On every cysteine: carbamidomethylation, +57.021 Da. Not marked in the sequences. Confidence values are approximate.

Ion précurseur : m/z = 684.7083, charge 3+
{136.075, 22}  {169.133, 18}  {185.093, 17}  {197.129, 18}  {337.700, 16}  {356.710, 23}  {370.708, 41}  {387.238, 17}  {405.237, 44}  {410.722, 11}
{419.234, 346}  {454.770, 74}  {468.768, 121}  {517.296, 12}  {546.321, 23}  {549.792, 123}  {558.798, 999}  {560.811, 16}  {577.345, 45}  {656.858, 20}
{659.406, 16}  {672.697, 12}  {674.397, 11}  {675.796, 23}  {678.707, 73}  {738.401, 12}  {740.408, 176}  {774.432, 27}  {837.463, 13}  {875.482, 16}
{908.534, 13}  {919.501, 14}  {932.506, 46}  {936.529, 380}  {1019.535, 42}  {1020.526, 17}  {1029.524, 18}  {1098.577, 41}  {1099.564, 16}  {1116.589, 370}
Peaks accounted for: y5 = 546.321; y6 +I = 659.406; y7 +D = 774.432; y8 +T = 875.482; y9 +G = 932.506; y10 +S = 1019.535; y11 +P = 1116.589; y11 2+ = 558.798; y13 2+ +PV = 656.858; b5 = 577.345; b6 +Y = 740.408; b6 2+ = 370.708; b7 +P = 837.463; b7 2+ = 419.234; b8 +V = 936.529; b8 2+ = 468.768; b9 2+ +P = 517.296; b10 2+ +S = 560.811; y11-H2O = 1098.577; y11-NH3 = 1099.564; y11-H2O 2+ = 549.792; b7-NH3 2+ = 410.722; b8-NH3 = 919.501; a8 = 908.534; precursor-H2O 3+ = 678.707; int. PV-CO = 169.133; int. PS = 185.093; int. PV = 197.129; imm(Y) = 136.075
Top hit: VLHNIYPVPSGTDIANTLK
Probability: 99%
Molecular formula: C93H150N24O28
Calculated monoisotopic mass: 2051.1051 Da
Matched intensity: 92%
Measured neutral mass: 2051.103 Da
Order taken from the database: V1-I5, A15-K19

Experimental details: Peptides were fragmented with HCD. Origin: chemical peptide synthesis.